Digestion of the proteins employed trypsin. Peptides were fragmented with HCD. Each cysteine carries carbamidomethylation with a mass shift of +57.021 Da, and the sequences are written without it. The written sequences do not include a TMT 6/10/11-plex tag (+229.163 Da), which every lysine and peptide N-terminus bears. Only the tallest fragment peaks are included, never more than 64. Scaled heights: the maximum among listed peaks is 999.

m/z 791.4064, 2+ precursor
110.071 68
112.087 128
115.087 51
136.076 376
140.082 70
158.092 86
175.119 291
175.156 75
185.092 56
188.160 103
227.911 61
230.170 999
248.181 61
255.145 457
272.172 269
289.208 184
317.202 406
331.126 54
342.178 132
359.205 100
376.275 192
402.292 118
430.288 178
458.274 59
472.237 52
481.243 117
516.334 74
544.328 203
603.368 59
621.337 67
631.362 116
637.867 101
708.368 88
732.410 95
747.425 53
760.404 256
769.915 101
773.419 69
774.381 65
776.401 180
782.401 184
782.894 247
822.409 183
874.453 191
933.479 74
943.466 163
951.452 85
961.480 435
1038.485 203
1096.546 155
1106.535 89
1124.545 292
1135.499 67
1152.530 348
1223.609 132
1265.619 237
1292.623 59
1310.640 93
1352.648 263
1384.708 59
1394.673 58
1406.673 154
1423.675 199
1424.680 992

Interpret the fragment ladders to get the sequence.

The precursor's neutral mass is 1580.798 Da, given m/z 791.4064 and charge 2+.

Take water plus a proton (19.018) as the start and read the y series from the C-terminus:
y1 175.119: +156.101 = R
y2 272.172: +97.053 = P
y3 359.205: +87.033 = S
y4 458.274: +99.069 = V
y5 621.337: +163.063 = Y
y6 708.368: +87.031 = S
y7 822.409: +114.041 = N
y8 951.452: +129.043 = E
y9 1038.485: +87.033 = S
y10 1152.530: +114.045 = N
y11 1265.619: +113.089 = L/I
From the last y ion up to MH+: 316.19 = S with the terminal +229.16

The b ladder begins at 1.007 (a proton) and is read from the N-terminus:
b1 317.202: +316.195 = S with the terminal +229.16
b2 430.288: +113.086 = L/I
b3 544.328: +114.040 = N
b4 631.362: +87.034 = S
b5 760.404: +129.042 = E
b6 874.453: +114.049 = N
b7 961.480: +87.027 = S
b8 1124.545: +163.065 = Y
b9 1223.609: +99.064 = V
b10 1310.640: +87.031 = S
Gap from the last b ion to MH+ - H2O: 253.15 = possibly P + R (order not shown)

The matched peptide reads SLNSENSYVSPR and has a calculated mass of 1580.800 Da. The steps do not tell L from I, so the letters chosen there are not shown by the ladders.

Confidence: 99%
Peak identities: R-NH3 immonium 112.087, Y immonium 136.076, y1-NH3 158.092, y1 175.119, internal SP 185.092, whole tag 230.170, y2-NH3 255.145, y2 272.172, a1 289.208, b1 317.202, internal NSE 331.126, y3-NH3 342.178, y3 359.205, a2 402.292, b2 430.288, y4 458.274, a3 516.334, b3 544.328, a4 603.368, y5 621.337, b4 631.362, y6 708.368, a5 732.410, b5 760.404, prec-H2O^2 782.401, prec-NH3^2 782.894, y7 822.409, b6 874.453, a7 933.479, b7-H2O 943.466, y8 951.452, b7 961.480, y9 1038.485, a8 1096.546, b8-H2O 1106.535, b8 1124.545, y10-NH3 1135.499, y10 1152.530, b9 1223.609, y11 1265.619, b10-H2O 1292.623, b10 1310.640